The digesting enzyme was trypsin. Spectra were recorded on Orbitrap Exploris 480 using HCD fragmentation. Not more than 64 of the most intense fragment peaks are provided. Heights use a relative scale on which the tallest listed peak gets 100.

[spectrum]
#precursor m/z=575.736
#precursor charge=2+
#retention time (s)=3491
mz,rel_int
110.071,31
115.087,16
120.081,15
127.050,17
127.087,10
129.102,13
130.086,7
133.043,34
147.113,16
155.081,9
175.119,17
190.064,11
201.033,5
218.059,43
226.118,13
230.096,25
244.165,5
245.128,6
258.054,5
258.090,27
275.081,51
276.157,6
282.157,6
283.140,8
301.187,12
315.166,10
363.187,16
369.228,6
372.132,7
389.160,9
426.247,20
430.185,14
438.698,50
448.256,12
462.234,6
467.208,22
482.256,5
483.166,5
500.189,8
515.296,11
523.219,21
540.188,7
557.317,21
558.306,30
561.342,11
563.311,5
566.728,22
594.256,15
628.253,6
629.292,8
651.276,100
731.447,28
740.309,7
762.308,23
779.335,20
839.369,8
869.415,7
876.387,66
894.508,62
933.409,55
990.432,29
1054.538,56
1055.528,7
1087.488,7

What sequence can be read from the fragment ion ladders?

The precursor, m/z 575.736 with charge state 2+, has neutral mass 1149.457 Da.

y series, read from the C-terminus, beginning at water plus a proton (19.018):
y1 147.113: +128.095 = K
y2 276.157: +129.044 = E
y3 363.187: +87.030 = S
y4 523.219: +160.032 = C(+57.02)
y5 594.256: +71.037 = A
y6 651.276: +57.020 = G
y7 779.335: +128.059 = Q
y8 876.387: +97.052 = P
y9 933.409: +57.022 = G
y10 990.432: +57.023 = G
Whole peptide (MH+) minus the last y ion: 160.03 = C(+57.02)

The b series is read from the N-terminus and starts from a proton (1.007):
b2 218.059: +217.052 = maybe C(+57.02) + G; order not shown
b3 275.081: +57.022 = G
b4 372.132: +97.051 = P
b5 500.189: +128.057 = Q
b 628.253: +128.064 = maybe Q, or A + G; order not shown

The spectrum is assigned to C(cam)GGPQGAC(cam)SEK, calculated mass 1149.454 Da.

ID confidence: 99%
Fragment assignments: 651.276 = y6; 876.387 = y8; 933.409 = y9; 275.081 = b3; 438.698 = y8++; 218.059 = b2; 133.043 = a1; 990.432 = y10; 762.308 = y7-NH3; 467.208 = y9++; 566.728 = precursor-H2O++; 523.219 = y4; 779.335 = y7; 363.187 = y3; 147.113 = y1; 594.256 = y5; 430.185 = y8-NH3++; 129.102 = y1-H2O; 226.118 = int. PQ; 190.064 = a2; 127.087 = int. GP-CO; 155.081 = int. GP; 283.140 = int. GPQ; 500.189 = b5; 372.132 = b4; 540.188 = b6-NH3; 130.086 = y1-NH3; 276.157 = y2; 628.253 = b7; 483.166 = b5-NH3